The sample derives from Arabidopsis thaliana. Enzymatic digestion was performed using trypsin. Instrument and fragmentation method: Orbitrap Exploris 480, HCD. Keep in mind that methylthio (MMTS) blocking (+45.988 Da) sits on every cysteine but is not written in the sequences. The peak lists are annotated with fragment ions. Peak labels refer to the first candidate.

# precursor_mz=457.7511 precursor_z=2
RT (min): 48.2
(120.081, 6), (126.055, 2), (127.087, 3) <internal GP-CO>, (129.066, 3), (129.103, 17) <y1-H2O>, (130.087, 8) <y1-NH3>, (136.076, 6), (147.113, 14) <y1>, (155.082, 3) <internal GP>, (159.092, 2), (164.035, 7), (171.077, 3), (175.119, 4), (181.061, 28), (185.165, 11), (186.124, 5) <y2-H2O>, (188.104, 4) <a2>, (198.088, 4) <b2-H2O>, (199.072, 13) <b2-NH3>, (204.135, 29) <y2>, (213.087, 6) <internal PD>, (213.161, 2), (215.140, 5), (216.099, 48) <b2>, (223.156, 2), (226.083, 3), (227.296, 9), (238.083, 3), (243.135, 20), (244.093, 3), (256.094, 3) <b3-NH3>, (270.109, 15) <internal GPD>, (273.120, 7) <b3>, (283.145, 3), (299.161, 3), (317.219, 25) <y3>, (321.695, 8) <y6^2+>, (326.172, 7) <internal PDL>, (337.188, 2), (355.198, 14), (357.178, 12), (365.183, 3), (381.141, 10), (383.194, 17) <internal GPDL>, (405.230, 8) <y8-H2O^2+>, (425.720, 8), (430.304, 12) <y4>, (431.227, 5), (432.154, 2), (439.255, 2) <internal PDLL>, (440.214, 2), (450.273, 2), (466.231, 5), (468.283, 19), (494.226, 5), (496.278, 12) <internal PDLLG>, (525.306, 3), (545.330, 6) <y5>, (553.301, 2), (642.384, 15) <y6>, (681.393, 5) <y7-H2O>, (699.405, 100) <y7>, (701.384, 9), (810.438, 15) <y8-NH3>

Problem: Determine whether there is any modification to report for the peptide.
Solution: None to report.

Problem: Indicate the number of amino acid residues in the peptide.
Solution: It contains 9 residues.

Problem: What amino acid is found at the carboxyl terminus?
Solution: Lysine, i.e. K.

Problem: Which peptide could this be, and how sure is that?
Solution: {"SQGPDLLGK": 0.99}

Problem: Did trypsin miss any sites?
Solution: No missed sites.

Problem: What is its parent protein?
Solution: Glutathione S-transferase F9 (GSTF9, O80852), residues 79 to 87 (other genes whose proteins hold it: 2).

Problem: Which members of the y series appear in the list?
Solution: y1, y2, y3, y4, y5, y6 and y7.